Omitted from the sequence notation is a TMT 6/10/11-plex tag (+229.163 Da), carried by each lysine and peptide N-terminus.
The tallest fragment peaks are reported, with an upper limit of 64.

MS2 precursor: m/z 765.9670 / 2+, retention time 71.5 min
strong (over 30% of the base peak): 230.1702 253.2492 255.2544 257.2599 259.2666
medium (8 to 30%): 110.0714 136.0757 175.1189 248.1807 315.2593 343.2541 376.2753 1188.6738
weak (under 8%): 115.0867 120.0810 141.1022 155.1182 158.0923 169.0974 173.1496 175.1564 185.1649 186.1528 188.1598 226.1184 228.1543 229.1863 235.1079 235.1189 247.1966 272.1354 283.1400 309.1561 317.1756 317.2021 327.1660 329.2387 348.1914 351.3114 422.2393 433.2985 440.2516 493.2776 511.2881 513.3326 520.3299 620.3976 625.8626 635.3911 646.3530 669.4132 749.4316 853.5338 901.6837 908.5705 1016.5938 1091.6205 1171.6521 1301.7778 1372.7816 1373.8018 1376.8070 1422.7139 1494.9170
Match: unassigned

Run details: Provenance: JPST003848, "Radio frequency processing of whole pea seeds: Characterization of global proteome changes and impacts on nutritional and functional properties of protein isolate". In terms of species, the sample is from Lathyrus oleraceus subsp. oleraceus. Recorded for this sample: material: seed protein isolate. Protease used: trypsin. These spectra were measured on Q Exactive.